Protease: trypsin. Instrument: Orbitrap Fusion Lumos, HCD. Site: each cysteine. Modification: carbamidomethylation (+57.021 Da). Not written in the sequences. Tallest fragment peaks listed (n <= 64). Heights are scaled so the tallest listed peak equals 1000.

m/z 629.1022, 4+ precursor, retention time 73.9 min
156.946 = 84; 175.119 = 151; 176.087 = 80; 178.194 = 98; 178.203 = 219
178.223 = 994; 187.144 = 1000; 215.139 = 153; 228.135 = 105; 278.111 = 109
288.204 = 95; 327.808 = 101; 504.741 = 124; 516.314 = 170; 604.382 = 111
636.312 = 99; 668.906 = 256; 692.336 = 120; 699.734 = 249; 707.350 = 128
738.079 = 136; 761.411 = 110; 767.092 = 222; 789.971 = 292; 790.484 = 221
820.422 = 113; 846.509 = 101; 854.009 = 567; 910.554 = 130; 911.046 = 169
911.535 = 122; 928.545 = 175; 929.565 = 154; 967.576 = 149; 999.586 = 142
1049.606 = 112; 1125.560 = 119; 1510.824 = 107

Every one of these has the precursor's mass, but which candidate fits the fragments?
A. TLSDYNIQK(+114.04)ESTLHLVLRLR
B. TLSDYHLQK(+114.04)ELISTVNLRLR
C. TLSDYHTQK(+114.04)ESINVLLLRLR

The peptide is TLSDYNIQK(+114.04)ESTLHLVLRLR (A). Count the b and y ions that match: 12 for A, 7 for B and 7 for C.

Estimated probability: 99%
Assigned peaks: {"175.12": "y1", "187.14": "a2", "215.14": "b2", "228.14": "int(NI)", "288.20": "y2", "604.38": "y10^2", "668.91": "y11^2", "699.73": "y16^3", "738.08": "y17^3", "767.09": "y18^3", "789.97": "y12^2", "854.01": "y13^2", "910.55": "y14^2", "967.58": "y15^2"}